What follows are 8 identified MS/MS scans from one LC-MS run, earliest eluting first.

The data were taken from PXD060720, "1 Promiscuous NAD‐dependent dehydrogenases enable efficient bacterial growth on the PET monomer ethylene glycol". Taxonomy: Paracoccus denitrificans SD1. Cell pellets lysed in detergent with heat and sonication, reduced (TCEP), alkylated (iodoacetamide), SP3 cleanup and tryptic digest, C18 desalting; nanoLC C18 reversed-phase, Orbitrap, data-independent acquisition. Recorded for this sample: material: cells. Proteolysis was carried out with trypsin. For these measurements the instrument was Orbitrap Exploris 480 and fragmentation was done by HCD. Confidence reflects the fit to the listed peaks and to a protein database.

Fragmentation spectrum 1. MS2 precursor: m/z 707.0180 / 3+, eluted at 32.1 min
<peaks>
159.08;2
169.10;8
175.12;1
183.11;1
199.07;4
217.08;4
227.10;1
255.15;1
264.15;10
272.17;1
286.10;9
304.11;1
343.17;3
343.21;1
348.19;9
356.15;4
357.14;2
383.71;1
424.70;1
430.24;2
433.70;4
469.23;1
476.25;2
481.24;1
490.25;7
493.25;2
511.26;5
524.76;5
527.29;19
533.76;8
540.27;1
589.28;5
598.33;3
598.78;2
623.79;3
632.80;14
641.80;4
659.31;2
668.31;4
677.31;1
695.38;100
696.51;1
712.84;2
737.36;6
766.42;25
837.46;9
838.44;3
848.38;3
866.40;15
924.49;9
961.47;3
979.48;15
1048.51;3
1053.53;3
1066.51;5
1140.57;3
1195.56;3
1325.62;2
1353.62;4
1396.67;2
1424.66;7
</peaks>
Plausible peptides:
1. EGRPAPEELSESAAPAPSAPR	99%
Molecular formula: C89H143N27O33
Precursor error: -0.9 ppm
Backbone bonds with an ion: 16 of 20
Peak annotations:
<peaks>
159.08;2 "a2"
169.10;8 "int PA"
175.12;1 "y1"
183.11;1 "?"
199.07;4 "int SE-H2O"
217.08;4 "int SE"
227.10;1 "int PE"
255.15;1 "y2-NH3"
264.15;10 "y5 2+"
272.17;1 "y2"
286.10;9 "int SES-H2O"
304.11;1 "int SES"
343.17;3 "b3"
343.21;1 "y3"
348.19;9 "y7 2+"
356.15;4 "int PEE"
357.14;2 "?"
383.71;1 "y8 2+"
424.70;1 "b8-H2O 2+"
430.24;2 "y4"
433.70;4 "b8 2+"
469.23;1 "int PEEL"
476.25;2 "?"
481.24;1 "b9-H2O 2+"
490.25;7 "b9 2+"
493.25;2 "b5-H2O"
511.26;5 "b5"
524.76;5 "b10-H2O 2+"
527.29;19 "y5"
533.76;8 "b10 2+"
540.27;1 "?"
589.28;5 "b11-H2O 2+"
598.33;3 "y6"
598.78;2 "?"
623.79;3 "?"
632.80;14 "b12-H2O 2+"
641.80;4 "b12 2+"
659.31;2 "?"
668.31;4 "b13-H2O 2+"
677.31;1 "b13 2+"
695.38;100 "y7"
696.51;1 "?"
712.84;2 "b14 2+"
737.36;6 "b7"
766.42;25 "y8"
837.46;9 "y9"
838.44;3 "?"
848.38;3 "b8-H2O"
866.40;15 "b8"
924.49;9 "y10"
961.47;3 "b9-H2O"
979.48;15 "b9"
1048.51;3 "b10-H2O"
1053.53;3 "y11"
1066.51;5 "b10"
1140.57;3 "y12"
1195.56;3 "b11"
1325.62;2 "?"
1353.62;4 "b13"
1396.67;2 "a14"
1424.66;7 "b14"
</peaks>

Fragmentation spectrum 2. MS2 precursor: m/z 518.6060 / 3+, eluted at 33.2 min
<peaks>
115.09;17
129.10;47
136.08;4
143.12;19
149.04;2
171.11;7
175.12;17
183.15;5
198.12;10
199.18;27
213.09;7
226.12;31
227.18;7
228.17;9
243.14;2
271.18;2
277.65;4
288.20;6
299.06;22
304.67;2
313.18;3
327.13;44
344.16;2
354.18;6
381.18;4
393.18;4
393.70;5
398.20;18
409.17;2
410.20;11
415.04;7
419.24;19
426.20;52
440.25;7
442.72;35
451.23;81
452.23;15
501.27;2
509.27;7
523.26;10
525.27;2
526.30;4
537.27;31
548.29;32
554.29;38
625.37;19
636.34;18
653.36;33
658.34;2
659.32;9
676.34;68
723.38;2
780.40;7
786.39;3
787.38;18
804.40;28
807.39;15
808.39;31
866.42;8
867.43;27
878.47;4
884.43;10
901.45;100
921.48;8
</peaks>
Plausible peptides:
1. KVPDNVPQQEMLR	99%
Molecular formula: C66H112N20O21S
Precursor error: -4.5 ppm
Backbone bonds with an ion: 10 of 12
Peak annotations:
<peaks>
115.09;17 "?"
129.10;47 "?"
136.08;4 "?"
143.12;19 "?"
149.04;2 "?"
171.11;7 "?"
175.12;17 "y1"
183.15;5 "?"
198.12;10 "int PQ-CO"
199.18;27 "?"
213.09;7 "int PD"
226.12;31 "int PQ"
227.18;7 "?"
228.17;9 "b2"
243.14;2 "?"
271.18;2 "y2-NH3"
277.65;4 "b5 2+"
288.20;6 "y2"
299.06;22 "?"
304.67;2 "?"
313.18;3 "?"
327.13;44 "int PDN"
344.16;2 "?"
354.18;6 "int PQQ"
381.18;4 "?"
393.18;4 "?"
393.70;5 "y6-H2O 2+"
398.20;18 "?"
409.17;2 "?"
410.20;11 "?"
415.04;7 "?"
419.24;19 "y3"
426.20;52 "int VPDN"
440.25;7 "b4"
442.72;35 "y7-NH3 2+"
451.23;81 "y7 2+"
452.23;15 "?"
501.27;2 "?"
509.27;7 "?"
523.26;10 "?"
525.27;2 "?"
526.30;4 "a5"
537.27;31 "b5-NH3"
548.29;32 "y4"
554.29;38 "b5"
625.37;19 "a6"
636.34;18 "b6-NH3"
653.36;33 "b6"
658.34;2 "y5-H2O"
659.32;9 "y5-NH3"
676.34;68 "y5"
723.38;2 "?"
780.40;7 "?"
786.39;3 "y6-H2O"
787.38;18 "y6-NH3"
804.40;28 "y6"
807.39;15 "?"
808.39;31 "?"
866.42;8 "?"
867.43;27 "?"
878.47;4 "b8"
884.43;10 "y7-NH3"
901.45;100 "y7"
921.48;8 "?"
</peaks>

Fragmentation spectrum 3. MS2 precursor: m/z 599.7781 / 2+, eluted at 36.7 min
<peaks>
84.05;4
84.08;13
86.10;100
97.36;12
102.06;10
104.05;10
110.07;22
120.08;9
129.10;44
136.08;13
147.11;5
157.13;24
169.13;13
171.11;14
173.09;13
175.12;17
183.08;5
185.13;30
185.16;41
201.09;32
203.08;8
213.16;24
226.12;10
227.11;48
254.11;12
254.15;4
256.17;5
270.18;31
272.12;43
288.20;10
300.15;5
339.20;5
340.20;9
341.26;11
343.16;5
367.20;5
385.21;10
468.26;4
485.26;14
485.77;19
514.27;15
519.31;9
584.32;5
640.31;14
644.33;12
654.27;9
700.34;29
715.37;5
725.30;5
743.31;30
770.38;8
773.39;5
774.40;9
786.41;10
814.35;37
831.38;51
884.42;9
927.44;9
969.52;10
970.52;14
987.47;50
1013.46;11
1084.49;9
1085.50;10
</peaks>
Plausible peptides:
1. EAALACGDGAIHA	90%
Peak annotations:
<peaks>
84.05;4 "immonium E-H2O"
84.08;13 "?"
86.10;100 "immonium L/I"
97.36;12 "?"
102.06;10 "a1"
104.05;10 "?"
110.07;22 "immonium H"
120.08;9 "?"
129.10;44 "?"
136.08;13 "?"
147.11;5 "?"
157.13;24 "?"
169.13;13 "?"
171.11;14 "?"
173.09;13 "a2"
175.12;17 "?"
183.08;5 "b2-H2O"
185.13;30 "?"
185.16;41 "?"
201.09;32 "b2"
203.08;8 "?"
213.16;24 "?"
226.12;10 "?"
227.11;48 "y2"
254.11;12 "b3-H2O"
254.15;4 "?"
256.17;5 "int AAL"
270.18;31 "?"
272.12;43 "b3"
288.20;10 "?"
300.15;5 "?"
339.20;5 "?"
340.20;9 "y3"
341.26;11 "?"
343.16;5 "?"
367.20;5 "b4-H2O"
385.21;10 "b4"
468.26;4 "y5"
485.26;14 "?"
485.77;19 "?"
514.27;15 "?"
519.31;9 "?"
584.32;5 "?"
640.31;14 "y7"
644.33;12 "?"
654.27;9 "?"
700.34;29 "?"
715.37;5 "?"
725.30;5 "y8-H2O"
743.31;30 "y8"
770.38;8 "?"
773.39;5 "?"
774.40;9 "?"
786.41;10 "?"
814.35;37 "y9"
831.38;51 "?"
884.42;9 "?"
927.44;9 "y10"
969.52;10 "?"
970.52;14 "?"
987.47;50 "?"
1013.46;11 "?"
1084.49;9 "?"
1085.50;10 "?"
</peaks>
Further peaks fit a co-eluting peptide: VLGVMGEGPNAR, 2+, precursor 600.31. Ions: y1 = 175.12, b2 = 213.16, b3 = 270.18, y5 = 514.27, y7 = 700.34, y8 = 831.38, y10 = 987.47

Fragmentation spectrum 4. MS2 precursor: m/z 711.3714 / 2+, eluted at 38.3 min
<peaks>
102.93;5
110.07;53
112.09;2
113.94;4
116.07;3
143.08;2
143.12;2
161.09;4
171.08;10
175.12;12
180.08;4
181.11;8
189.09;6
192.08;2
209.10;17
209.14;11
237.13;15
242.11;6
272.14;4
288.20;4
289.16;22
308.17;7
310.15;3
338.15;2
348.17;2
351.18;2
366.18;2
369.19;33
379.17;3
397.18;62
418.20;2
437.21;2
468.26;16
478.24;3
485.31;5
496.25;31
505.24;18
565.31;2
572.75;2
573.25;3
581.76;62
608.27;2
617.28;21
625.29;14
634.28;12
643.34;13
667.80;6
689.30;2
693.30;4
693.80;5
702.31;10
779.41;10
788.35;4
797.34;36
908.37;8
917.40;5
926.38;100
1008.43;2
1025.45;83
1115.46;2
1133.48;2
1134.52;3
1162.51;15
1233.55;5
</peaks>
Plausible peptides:
1. RPPVDVDPEEIR	90%
Molecular formula: C61H100N18O21
Precursor error: -2.0 ppm
Backbone bonds with an ion: 4 of 11
Peak annotations:
<peaks>
102.93;5 "?"
110.07;53 "?"
112.09;2 "immonium R-NH3"
113.94;4 "?"
116.07;3 "?"
143.08;2 "?"
143.12;2 "?"
161.09;4 "?"
171.08;10 "?"
175.12;12 "y1"
180.08;4 "?"
181.11;8 "?"
189.09;6 "?"
192.08;2 "?"
209.10;17 "?"
209.14;11 "?"
237.13;15 "b2-NH3"
242.11;6 "?"
272.14;4 "?"
288.20;4 "y2"
289.16;22 "?"
308.17;7 "?"
310.15;3 "?"
338.15;2 "?"
348.17;2 "?"
351.18;2 "?"
366.18;2 "?"
369.19;33 "?"
379.17;3 "?"
397.18;62 "?"
418.20;2 "?"
437.21;2 "?"
468.26;16 "?"
478.24;3 "?"
485.31;5 "?"
496.25;31 "?"
505.24;18 "?"
565.31;2 "b5"
572.75;2 "?"
573.25;3 "?"
581.76;62 "?"
608.27;2 "?"
617.28;21 "?"
625.29;14 "?"
634.28;12 "?"
643.34;13 "y5"
667.80;6 "?"
689.30;2 "?"
693.30;4 "?"
693.80;5 "?"
702.31;10 "?"
779.41;10 "b7"
788.35;4 "?"
797.34;36 "?"
908.37;8 "?"
917.40;5 "?"
926.38;100 "?"
1008.43;2 "?"
1025.45;83 "?"
1115.46;2 "?"
1133.48;2 "?"
1134.52;3 "?"
1162.51;15 "?"
1233.55;5 "?"
</peaks>

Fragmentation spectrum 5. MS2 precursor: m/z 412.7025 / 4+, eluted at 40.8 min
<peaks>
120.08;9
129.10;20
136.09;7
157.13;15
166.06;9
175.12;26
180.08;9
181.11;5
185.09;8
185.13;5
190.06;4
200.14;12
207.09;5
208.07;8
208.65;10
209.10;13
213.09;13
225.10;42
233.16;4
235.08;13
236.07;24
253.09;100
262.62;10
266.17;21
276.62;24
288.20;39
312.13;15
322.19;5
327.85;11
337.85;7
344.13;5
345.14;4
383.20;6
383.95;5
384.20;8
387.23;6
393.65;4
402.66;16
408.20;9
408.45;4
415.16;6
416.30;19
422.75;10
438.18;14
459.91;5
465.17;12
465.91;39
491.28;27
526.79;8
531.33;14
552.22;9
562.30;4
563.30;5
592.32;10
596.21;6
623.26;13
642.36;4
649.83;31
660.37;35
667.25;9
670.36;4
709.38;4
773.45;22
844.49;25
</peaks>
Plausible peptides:
1. DHPDMAHAIEDKIR	99%
Molecular formula: C69H110N22O23S
Precursor error: -1.6 ppm
Backbone bonds with an ion: 13 of 13
Peak annotations:
<peaks>
120.08;9 "?"
129.10;20 "?"
136.09;7 "?"
157.13;15 "int AI-CO"
166.06;9 "?"
175.12;26 "y1"
180.08;9 "?"
181.11;5 "int AH-CO"
185.09;8 "int PD-CO"
185.13;5 "int AI"
190.06;4 "?"
200.14;12 "y3-NH3 2+"
207.09;5 "?"
208.07;8 "?"
208.65;10 "y3 2+"
209.10;13 "int AH"
213.09;13 "int PD"
225.10;42 "a2"
233.16;4 "?"
235.08;13 "b2-H2O"
236.07;24 "?"
253.09;100 "b2"
262.62;10 "?"
266.17;21 "y4 2+"
276.62;24 "?"
288.20;39 "y2"
312.13;15 "?"
322.19;5 "int HAI"
327.85;11 "y8 3+"
337.85;7 "?"
344.13;5 "int PDM"
345.14;4 "?"
383.20;6 "?"
383.95;5 "y13 4+"
384.20;8 "y13 4+ iso1"
387.23;6 "y6 2+"
393.65;4 "b7-H2O 2+"
402.66;16 "b7 2+"
408.20;9 "prec-H2O 4+"
408.45;4 "prec-NH3 4+"
415.16;6 "int PDMA"
416.30;19 "y3"
422.75;10 "y7 2+"
438.18;14 "b8 2+"
459.91;5 "?"
465.17;12 "b4"
465.91;39 "y12 3+"
491.28;27 "y8 2+"
526.79;8 "y9 2+"
531.33;14 "y4"
552.22;9 "int PDMAH"
562.30;4 "?"
563.30;5 "?"
592.32;10 "y10 2+"
596.21;6 "b5"
623.26;13 "int PDMAHA"
642.36;4 "y5-H2O"
649.83;31 "y11 2+"
660.37;35 "y5"
667.25;9 "b6"
670.36;4 "?"
709.38;4 "?"
773.45;22 "y6"
844.49;25 "y7"
</peaks>

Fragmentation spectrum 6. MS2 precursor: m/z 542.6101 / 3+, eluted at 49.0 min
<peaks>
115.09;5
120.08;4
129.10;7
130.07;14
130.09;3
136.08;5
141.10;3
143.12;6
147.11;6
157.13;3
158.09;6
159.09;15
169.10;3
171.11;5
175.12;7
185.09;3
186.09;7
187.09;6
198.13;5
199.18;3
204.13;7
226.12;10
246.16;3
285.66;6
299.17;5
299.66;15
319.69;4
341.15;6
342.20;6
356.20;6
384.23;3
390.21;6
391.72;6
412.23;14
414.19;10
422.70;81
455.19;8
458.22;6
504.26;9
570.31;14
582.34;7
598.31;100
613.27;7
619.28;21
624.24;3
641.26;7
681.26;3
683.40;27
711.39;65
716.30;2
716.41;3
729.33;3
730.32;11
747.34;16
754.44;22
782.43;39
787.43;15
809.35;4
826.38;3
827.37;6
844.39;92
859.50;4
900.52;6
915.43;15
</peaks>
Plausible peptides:
1. RPSAWIAPQDNWGK	99%
Molecular formula: C74H108N22O20
Precursor error: -1.6 ppm
Backbone bonds with an ion: 10 of 13
Peak annotations:
<peaks>
115.09;5 "?"
120.08;4 "?"
129.10;7 "y1-H2O"
130.07;14 "?"
130.09;3 "y1-NH3"
136.08;5 "?"
141.10;3 "int AP-CO"
143.12;6 "?"
147.11;6 "y1"
157.13;3 "?"
158.09;6 "?"
159.09;15 "immonium W"
169.10;3 "int AP"
171.11;5 "?"
175.12;7 "?"
185.09;3 "int PS"
186.09;7 "?"
187.09;6 "?"
198.13;5 "int PQ-CO"
199.18;3 "?"
204.13;7 "y2"
226.12;10 "int PQ"
246.16;3 "?"
285.66;6 "?"
299.17;5 "?"
299.66;15 "b5 2+"
319.69;4 "?"
341.15;6 "int PQD"
342.20;6 "?"
356.20;6 "b6 2+"
384.23;3 "a4"
390.21;6 "y3"
391.72;6 "b7 2+"
412.23;14 "b4"
414.19;10 "y7-NH3 2+"
422.70;81 "y7 2+"
455.19;8 "int PQDN"
458.22;6 "y8 2+"
504.26;9 "y4"
570.31;14 "a5"
582.34;7 "?"
598.31;100 "b5"
613.27;7 "?"
619.28;21 "y5"
624.24;3 "?"
641.26;7 "int PQDNW"
681.26;3 "?"
683.40;27 "a6"
711.39;65 "b6"
716.30;2 "?"
716.41;3 "?"
729.33;3 "y6-H2O"
730.32;11 "y6-NH3"
747.34;16 "y6"
754.44;22 "a7"
782.43;39 "b7"
787.43;15 "?"
809.35;4 "?"
826.38;3 "y7-H2O"
827.37;6 "y7-NH3"
844.39;92 "y7"
859.50;4 "?"
900.52;6 "?"
915.43;15 "y8"
</peaks>

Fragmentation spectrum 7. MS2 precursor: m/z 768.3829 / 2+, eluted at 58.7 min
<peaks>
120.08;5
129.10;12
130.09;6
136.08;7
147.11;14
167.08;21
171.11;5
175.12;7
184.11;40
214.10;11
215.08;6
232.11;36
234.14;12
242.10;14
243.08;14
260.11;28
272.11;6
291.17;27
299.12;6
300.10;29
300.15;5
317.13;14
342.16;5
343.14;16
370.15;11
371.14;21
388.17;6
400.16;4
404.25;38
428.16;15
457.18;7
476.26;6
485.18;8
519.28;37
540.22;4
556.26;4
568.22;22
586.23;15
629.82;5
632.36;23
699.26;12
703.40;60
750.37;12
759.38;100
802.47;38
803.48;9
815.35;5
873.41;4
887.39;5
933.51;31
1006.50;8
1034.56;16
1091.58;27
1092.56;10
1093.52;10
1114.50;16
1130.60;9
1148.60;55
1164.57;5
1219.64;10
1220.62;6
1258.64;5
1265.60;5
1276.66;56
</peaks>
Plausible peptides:
1. QMGAGGTMVAIDLGSK	99%
Molecular formula: C63H110N18O22S2
Precursor error: +1.9 ppm
Backbone bonds with an ion: 14 of 15
Peak annotations:
<peaks>
120.08;5 "?"
129.10;12 "y1-H2O"
130.09;6 "y1-NH3"
136.08;7 "?"
147.11;14 "y1"
167.08;21 "?"
171.11;5 "int VA"
175.12;7 "?"
184.11;40 "?"
214.10;11 "?"
215.08;6 "?"
232.11;36 "a2"
234.14;12 "y2"
242.10;14 "b2-H2O"
243.08;14 "b2-NH3"
260.11;28 "b2"
272.11;6 "?"
291.17;27 "y3"
299.12;6 "b3-H2O"
300.10;29 "b3-NH3"
300.15;5 "int AID"
317.13;14 "b3"
342.16;5 "?"
343.14;16 "?"
370.15;11 "b4-H2O"
371.14;21 "b4-NH3"
388.17;6 "b4"
400.16;4 "?"
404.25;38 "y4"
428.16;15 "b5-NH3"
457.18;7 "?"
476.26;6 "?"
485.18;8 "b6-NH3"
519.28;37 "y5"
540.22;4 "?"
556.26;4 "?"
568.22;22 "?"
586.23;15 "b7-NH3"
629.82;5 "y14-H2O 2+"
632.36;23 "y6"
699.26;12 "?"
703.40;60 "y7"
750.37;12 "?"
759.38;100 "prec-H2O 2+"
802.47;38 "y8"
803.48;9 "?"
815.35;5 "?"
873.41;4 "?"
887.39;5 "?"
933.51;31 "y9"
1006.50;8 "?"
1034.56;16 "y10"
1091.58;27 "y11"
1092.56;10 "?"
1093.52;10 "?"
1114.50;16 "b12-H2O"
1130.60;9 "?"
1148.60;55 "y12"
1164.57;5 "?"
1219.64;10 "y13"
1220.62;6 "?"
1258.64;5 "y14-H2O"
1265.60;5 "?"
1276.66;56 "y14"
</peaks>

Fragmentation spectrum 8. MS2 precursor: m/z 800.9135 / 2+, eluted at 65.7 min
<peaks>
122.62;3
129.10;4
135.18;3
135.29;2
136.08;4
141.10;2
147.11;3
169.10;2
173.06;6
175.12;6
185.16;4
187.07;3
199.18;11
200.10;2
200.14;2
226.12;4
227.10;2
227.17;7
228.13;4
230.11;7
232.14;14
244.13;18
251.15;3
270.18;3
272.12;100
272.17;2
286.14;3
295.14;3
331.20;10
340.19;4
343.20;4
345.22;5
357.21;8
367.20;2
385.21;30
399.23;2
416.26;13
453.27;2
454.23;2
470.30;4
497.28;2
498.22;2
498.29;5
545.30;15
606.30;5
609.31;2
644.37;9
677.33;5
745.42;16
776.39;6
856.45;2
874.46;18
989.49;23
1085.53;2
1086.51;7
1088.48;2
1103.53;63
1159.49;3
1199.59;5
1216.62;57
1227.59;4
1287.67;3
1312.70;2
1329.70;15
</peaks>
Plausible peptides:
1. DGVILNDETVEALGR	99%
Molecular formula: C67H113N19O26
Precursor error: +1.3 ppm
Backbone bonds with an ion: 13 of 14
Peak annotations:
<peaks>
122.62;3 "?"
129.10;4 "?"
135.18;3 "?"
135.29;2 "?"
136.08;4 "?"
141.10;2 "?"
147.11;3 "?"
169.10;2 "?"
173.06;6 "b2"
175.12;6 "y1"
185.16;4 "?"
187.07;3 "?"
199.18;11 "int IL-CO"
200.10;2 "?"
200.14;2 "int LN-CO"
226.12;4 "?"
227.10;2 "?"
227.17;7 "int IL"
228.13;4 "int LN"
230.11;7 "?"
232.14;14 "y2"
244.13;18 "a3"
251.15;3 "?"
270.18;3 "int GVI"
272.12;100 "b3"
272.17;2 "?"
286.14;3 "?"
295.14;3 "?"
331.20;10 "?"
340.19;4 "?"
343.20;4 "?"
345.22;5 "y3"
357.21;8 "a4"
367.20;2 "b4-H2O"
385.21;30 "b4"
399.23;2 "?"
416.26;13 "y4"
453.27;2 "?"
454.23;2 "?"
470.30;4 "a5"
497.28;2 "?"
498.22;2 "?"
498.29;5 "b5"
545.30;15 "y5"
606.30;5 "?"
609.31;2 "?"
644.37;9 "y6"
677.33;5 "?"
745.42;16 "y7"
776.39;6 "?"
856.45;2 "y8-H2O"
874.46;18 "y8"
989.49;23 "y9"
1085.53;2 "y10-H2O"
1086.51;7 "y10-NH3"
1088.48;2 "?"
1103.53;63 "y10"
1159.49;3 "?"
1199.59;5 "y11-NH3"
1216.62;57 "y11"
1227.59;4 "?"
1287.67;3 "?"
1312.70;2 "?"
1329.70;15 "y12"
</peaks>